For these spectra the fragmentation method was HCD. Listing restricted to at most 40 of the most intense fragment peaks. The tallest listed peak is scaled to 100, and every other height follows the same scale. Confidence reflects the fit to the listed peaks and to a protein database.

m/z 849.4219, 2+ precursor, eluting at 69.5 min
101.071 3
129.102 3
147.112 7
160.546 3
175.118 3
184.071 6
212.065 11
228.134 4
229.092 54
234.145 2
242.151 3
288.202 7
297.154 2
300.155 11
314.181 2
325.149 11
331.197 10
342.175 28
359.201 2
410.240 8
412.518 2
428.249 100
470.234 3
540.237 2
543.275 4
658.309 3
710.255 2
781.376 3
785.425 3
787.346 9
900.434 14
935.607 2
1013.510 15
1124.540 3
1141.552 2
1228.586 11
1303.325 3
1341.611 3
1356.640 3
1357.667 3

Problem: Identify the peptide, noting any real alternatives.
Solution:
- NNLQSQILEDDPPSK [very high, 99%]

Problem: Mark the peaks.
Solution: 147.11 [y1 +K] | 234.15 [y2 +S] | 331.20 [y3 +P] | 428.25 [y4 +P] | 543.28 [y5 +D] | 658.31 [y6 +D] | 787.35 [y7 +E] | 900.43 [y8 +L] | 1013.51 [y9 +I] | 1228.59 [y11 +SQ] | 229.09 [b2 +NN] | 342.18 [b3 +L] | 470.23 [b4 +Q] | 129.10 [y1-H2O] | 410.24 [y4-H2O] | 1124.54 [y10-NH3] | 212.07 [b2-NH3] | 325.15 [b3-NH3] | 540.24 [b5-NH3] | 781.38 [b7-NH3] | 314.18 [a3] | 228.13 [int(NL)] | 242.15 [int(LQ)] | 101.07 [imm(Q)]

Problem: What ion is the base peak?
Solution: At m/z 428.249 the ion is y4, which denotes the last 4 residues (PPSK), charge 1+.

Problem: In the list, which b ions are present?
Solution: b2, b3 and b4.

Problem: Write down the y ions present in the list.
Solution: y1, y2, y3, y4, y5, y6, y7, y8, y9 and y11.